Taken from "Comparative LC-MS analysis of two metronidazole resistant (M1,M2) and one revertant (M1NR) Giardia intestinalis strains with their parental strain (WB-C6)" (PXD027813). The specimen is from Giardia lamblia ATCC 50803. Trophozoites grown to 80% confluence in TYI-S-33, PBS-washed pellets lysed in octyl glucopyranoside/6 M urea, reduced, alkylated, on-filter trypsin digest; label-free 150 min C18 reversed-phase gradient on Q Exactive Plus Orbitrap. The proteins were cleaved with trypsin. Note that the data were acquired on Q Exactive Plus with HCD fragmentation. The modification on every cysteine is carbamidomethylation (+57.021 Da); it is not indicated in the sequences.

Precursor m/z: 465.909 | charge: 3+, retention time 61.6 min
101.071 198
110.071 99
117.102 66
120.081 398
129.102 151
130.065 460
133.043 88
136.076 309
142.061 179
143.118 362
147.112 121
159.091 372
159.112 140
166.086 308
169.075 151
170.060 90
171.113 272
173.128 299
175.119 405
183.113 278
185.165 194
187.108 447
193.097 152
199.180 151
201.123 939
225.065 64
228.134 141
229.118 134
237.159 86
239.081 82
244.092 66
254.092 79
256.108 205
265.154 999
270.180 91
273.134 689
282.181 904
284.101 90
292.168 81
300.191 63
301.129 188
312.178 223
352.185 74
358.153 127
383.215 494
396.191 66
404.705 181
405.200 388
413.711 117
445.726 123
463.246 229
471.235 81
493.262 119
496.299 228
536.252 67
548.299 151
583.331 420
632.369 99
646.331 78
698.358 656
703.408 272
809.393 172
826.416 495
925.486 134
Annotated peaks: 101.07: imm Q; 110.07: imm H; 159.09: imm W; 175.12: y1; 270.18: internal-GLV; 273.13: a2; 284.10: b2-NH3; 292.17: y5++; 301.13: b2; 312.18: y2; 358.15: b3; 383.22: y3; 404.71: y7-H2O++; 405.20: y7-NH3++; 413.71: y7++; 463.25: y8++; 471.24: b4; 496.30: y4; 548.30: y10++; 583.33: y5; 698.36: b6; 809.39: y7-NH3; 826.42: y7; 925.49: y8
Candidate: NWGLVQDSLAHR (0.99)
Elemental formula: C61H94N20O18
Calculated monoisotopic mass: 1394.7055 Da
Intensity explained: 40%
Backbone bonds with an ion: 10 of 11
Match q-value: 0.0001
Residues the ladder does not order: N1-W2